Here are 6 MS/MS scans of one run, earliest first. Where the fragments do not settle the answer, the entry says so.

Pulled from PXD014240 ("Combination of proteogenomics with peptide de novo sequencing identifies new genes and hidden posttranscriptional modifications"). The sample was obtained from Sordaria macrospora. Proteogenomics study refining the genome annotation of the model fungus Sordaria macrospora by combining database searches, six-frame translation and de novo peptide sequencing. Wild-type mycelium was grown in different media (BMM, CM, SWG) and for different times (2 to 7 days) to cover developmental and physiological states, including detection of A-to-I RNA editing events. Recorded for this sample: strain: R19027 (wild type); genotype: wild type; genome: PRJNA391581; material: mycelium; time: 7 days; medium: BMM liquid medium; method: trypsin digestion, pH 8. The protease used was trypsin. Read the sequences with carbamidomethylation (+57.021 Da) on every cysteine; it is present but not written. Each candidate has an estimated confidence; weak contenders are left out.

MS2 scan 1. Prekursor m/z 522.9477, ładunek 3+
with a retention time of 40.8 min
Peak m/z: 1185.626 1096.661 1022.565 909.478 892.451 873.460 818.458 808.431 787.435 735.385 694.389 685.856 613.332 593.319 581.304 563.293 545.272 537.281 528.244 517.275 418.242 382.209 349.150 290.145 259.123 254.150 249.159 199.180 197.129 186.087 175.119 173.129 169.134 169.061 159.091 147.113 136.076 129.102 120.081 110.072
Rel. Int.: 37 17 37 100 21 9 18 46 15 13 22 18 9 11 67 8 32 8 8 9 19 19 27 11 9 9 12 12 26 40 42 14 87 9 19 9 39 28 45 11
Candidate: PVGQYITNIYKDR, secure, 99%
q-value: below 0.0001
Interpreted peaks: 136.08 -> immonium Y, 169.13 -> a2, 175.12 -> y1, 186.09 -> int. GQ, 197.13 -> b2, 254.15 -> b3, 290.15 -> y2, 349.15 -> int. GQY, 382.21 -> b4, 418.24 -> y3, 517.28 -> precursor-17^3+, 528.24 -> b5-17, 545.27 -> b5, 563.29 -> y4-18, 581.30 -> y4, 593.32 -> y9^2+, 685.86 -> y11^2+, 694.39 -> y5, 735.39 -> y12^2+, 808.43 -> y6, 892.45 -> y7-17, 909.48 -> y7, 1022.57 -> y8, 1185.63 -> y9

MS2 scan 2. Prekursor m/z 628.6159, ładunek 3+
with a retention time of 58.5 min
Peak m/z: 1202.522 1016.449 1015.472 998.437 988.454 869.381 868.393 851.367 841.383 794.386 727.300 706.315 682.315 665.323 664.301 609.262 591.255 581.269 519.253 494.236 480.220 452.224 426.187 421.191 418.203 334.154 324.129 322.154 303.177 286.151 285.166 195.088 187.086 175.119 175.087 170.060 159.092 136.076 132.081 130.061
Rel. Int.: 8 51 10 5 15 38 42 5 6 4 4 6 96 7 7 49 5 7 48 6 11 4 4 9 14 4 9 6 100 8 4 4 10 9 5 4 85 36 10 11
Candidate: N[Deamidated]GIGHEPYFWYTDQR, secure, 98%
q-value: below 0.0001
Interpreted peaks: 136.08 -> immonium Y, 159.09 -> immonium W, 175.12 -> y1, 195.09 -> int. GH, 285.17 -> y2-18, 286.15 -> y2-17, 303.18 -> y2, 324.13 -> int. GHE, 334.15 -> int. FW, 418.20 -> y3, 426.19 -> b8-18^2+, 452.22 -> a5, 480.22 -> b5, 519.25 -> y4, 581.27 -> a6, 591.26 -> b6-18, 609.26 -> b6, 664.30 -> y5-18, 682.32 -> y5, 706.32 -> b7, 841.38 -> a8, 851.37 -> b8-18, 868.39 -> y6, 869.38 -> b8, 988.45 -> a9, 998.44 -> b9-18, 1016.45 -> b9, 1202.52 -> b10

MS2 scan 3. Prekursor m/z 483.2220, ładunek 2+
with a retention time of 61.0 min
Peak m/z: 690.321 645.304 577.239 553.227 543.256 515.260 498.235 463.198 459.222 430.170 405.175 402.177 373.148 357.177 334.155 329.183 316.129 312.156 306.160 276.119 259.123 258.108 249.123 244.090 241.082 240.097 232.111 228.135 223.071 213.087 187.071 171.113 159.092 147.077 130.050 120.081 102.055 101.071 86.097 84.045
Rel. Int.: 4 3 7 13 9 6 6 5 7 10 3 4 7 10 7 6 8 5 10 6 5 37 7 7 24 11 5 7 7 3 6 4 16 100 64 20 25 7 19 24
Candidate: LGGEWFEQ, secure, 99%
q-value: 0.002
Interpreted peaks: 84.05 -> immonium E-18, 86.10 -> immonium L/I, 101.07 -> immonium Q, 102.06 -> immonium E, 120.08 -> immonium F, 130.05 -> y1-17, 147.08 -> y1, 159.09 -> immonium W, 171.11 -> b2, 187.07 -> int. GE, 228.14 -> b3, 258.11 -> y2-18, 276.12 -> y2, 306.16 -> int. WF-28, 316.13 -> int. EW, 329.18 -> a4, 334.16 -> int. WF, 357.18 -> b4, 373.15 -> int. GEW, 405.18 -> y3-18, 430.17 -> int. GGEW, 463.20 -> int. EWF, 515.26 -> a5, 543.26 -> b5, 690.32 -> b6

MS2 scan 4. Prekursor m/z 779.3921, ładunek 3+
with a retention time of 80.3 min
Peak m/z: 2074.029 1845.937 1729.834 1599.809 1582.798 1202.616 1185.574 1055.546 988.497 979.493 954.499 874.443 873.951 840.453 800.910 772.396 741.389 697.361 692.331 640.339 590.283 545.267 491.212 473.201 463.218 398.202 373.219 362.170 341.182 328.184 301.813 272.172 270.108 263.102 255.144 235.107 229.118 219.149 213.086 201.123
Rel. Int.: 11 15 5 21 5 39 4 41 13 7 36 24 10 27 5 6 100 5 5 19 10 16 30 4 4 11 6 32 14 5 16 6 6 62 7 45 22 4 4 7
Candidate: DFVEVFGPDKFTNVTN[Ammonia-loss]GITPR, favoured, 70%
Interpreted peaks: 201.12 -> int. VT, 213.09 -> int. PD, 229.12 -> int. VE, 235.11 -> a2, 255.14 -> y2-17, 263.10 -> b2, 270.11 -> int. GPD, 272.17 -> y2, 328.18 -> int. VEV, 341.18 -> int. PDK, 362.17 -> b3, 373.22 -> y3, 398.20 -> int. GPDK, 463.22 -> a4, 473.20 -> b4-18, 491.21 -> b4, 590.28 -> b5, 640.34 -> y6, 741.39 -> y7, 840.45 -> y8, 873.95 -> y16^2+, 954.50 -> y9, 979.49 -> y18-17^2+, 1055.55 -> y10, 1202.62 -> y11, 1582.80 -> y15-17, 1599.81 -> y15, 1729.83 -> y16-17, 1845.94 -> y17

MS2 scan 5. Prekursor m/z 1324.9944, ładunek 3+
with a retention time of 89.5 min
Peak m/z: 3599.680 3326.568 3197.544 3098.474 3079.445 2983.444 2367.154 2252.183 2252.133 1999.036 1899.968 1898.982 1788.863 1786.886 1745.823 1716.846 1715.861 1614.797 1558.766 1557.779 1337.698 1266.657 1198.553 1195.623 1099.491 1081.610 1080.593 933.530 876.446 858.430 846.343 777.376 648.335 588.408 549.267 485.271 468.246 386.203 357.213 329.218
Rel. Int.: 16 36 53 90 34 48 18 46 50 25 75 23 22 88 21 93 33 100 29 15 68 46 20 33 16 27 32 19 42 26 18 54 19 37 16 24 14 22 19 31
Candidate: VTGVQYEVN[Deamidated]GESQTLDGPVVLATGGYAADFTEDSLLKK, uncertain, 60% or VTGVQYEVNGESQTLDGPVVLATGGYAADFTEDSLLKK at M+1, outside chance, 10% or VTGVQYEVNGESQ[Deamidated]TLDGPVVLATGGYAADFTEDSLLKK, outside chance, 5%
Interpreted peaks for the first candidate: 329.22 -> a4, 357.21 -> b4, 386.20 -> int. TGVQ, 468.25 -> b5-17, 485.27 -> b5, 588.41 -> y5, 648.34 -> b6, 777.38 -> b7, 858.43 -> y16^2+, 876.45 -> b8, 933.53 -> y8, 1080.59 -> y9, 1195.62 -> y10, 1266.66 -> y11, 1337.70 -> y12, 1557.78 -> y14, 1614.80 -> y15, 1715.86 -> y16, 1786.89 -> y17, 1899.97 -> y18, 1999.04 -> y19, 2252.18 -> y22

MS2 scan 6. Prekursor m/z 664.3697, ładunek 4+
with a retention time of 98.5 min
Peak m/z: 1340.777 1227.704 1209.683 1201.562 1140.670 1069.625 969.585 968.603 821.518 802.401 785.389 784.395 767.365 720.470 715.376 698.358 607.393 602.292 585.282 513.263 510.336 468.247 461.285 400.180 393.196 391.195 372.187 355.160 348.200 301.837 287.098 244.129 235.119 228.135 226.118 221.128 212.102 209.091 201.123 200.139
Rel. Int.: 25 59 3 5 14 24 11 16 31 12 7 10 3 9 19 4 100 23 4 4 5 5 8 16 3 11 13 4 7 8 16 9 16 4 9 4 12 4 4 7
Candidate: DKFPNLSLN[Deamidated]GNIISATFTIPHLLK, favoured, 75% or DKFPNLSLNGN[Deamidated]IISATFTIPHLLK, outside chance, 15%
Interpreted peaks for the first candidate: 200.14 -> int. NL-28, 201.12 -> int. LS, 212.10 -> int. PN, 226.12 -> b2-18, 228.14 -> int. NL, 235.12 -> int. PH, 244.13 -> b2, 287.10 -> int. N[Deamidated]GN, 348.20 -> int. IPH, 391.20 -> b3, 393.20 -> b7-17^2+, 400.18 -> int. LN[Deamidated]GN, 461.29 -> int. IPHL, 510.34 -> y4, 602.29 -> b5, 607.39 -> y5, 698.36 -> b6-17, 715.38 -> b6, 720.47 -> y6, 784.40 -> b7-18, 785.39 -> b7-17, 802.40 -> b7, 821.52 -> y7, 968.60 -> y8, 1069.63 -> y9, 1140.67 -> y10, 1201.56 -> b11, 1209.68 -> y11-18, 1227.70 -> y11, 1340.78 -> y12